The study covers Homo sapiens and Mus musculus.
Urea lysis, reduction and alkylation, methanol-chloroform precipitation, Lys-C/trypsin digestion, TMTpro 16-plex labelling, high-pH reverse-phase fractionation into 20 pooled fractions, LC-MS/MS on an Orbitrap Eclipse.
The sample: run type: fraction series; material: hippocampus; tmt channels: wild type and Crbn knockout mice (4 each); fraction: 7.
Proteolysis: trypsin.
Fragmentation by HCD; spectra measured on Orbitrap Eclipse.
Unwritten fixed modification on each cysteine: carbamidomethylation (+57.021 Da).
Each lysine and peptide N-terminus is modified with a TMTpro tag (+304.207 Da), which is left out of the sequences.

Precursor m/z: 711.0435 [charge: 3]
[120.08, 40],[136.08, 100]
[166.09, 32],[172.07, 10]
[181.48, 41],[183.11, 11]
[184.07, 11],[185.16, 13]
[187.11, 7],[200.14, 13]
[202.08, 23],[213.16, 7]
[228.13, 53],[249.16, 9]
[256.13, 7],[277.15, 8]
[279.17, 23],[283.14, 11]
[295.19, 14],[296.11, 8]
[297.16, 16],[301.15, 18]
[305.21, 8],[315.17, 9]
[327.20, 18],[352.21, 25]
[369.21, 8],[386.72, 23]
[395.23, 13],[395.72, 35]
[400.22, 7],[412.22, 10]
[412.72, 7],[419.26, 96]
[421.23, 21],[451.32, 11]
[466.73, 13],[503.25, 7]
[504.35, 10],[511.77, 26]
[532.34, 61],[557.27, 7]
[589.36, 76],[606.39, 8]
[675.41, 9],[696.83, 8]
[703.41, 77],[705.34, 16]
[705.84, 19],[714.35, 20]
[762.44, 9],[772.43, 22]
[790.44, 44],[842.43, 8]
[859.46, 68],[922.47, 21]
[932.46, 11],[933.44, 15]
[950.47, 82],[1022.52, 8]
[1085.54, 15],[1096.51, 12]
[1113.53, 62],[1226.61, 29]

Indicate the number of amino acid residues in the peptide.
It has 16 residues.

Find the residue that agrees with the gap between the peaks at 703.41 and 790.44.
Gap 87.03: serine (S), residue mass 87.03.

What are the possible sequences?
NLGNSCYLNSVVQVLF (secure, 99%)

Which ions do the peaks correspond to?
166.09 y1, 279.17 y2, 419.26 b1, 532.34 b2, 589.36 b3, 703.41 b4, 790.44 b5, 950.47 b6, 1113.53 b7, 1226.61 b8, 772.43 b5-18, 932.46 b6-18, 933.44 b6-17, 1096.51 b7-17, 504.35 a2, 675.41 a4, 762.44 a5, 922.47 a6, 1085.54 a7, 172.07 int(GN), 184.07 int(NS-18), 185.16 int(VL-28), 187.11 int(SV), 200.14 int(LN-28), 202.08 int(NS), 213.16 int(VL), 228.13 int(LN), 249.16 int(YL-28), 277.15 int(YL), 283.14 int(NSV-18), 297.16 int(LNS-18), 301.15 int(NSV), 315.17 int(LNS), 327.20 int(VVQ), 400.22 int(NSVV), 120.08 immonium F, 136.08 immonium Y, 305.21 cleaved tag

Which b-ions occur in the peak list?
b1, b2, b3, b4, b5, b6, b7 and b8.

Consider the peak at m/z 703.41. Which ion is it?
m/z 703.41 is identified as b4, representing the first 4 residues (NLGN), charge 1+.

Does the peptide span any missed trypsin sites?
It has none.

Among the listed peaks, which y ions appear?
y1 and y2.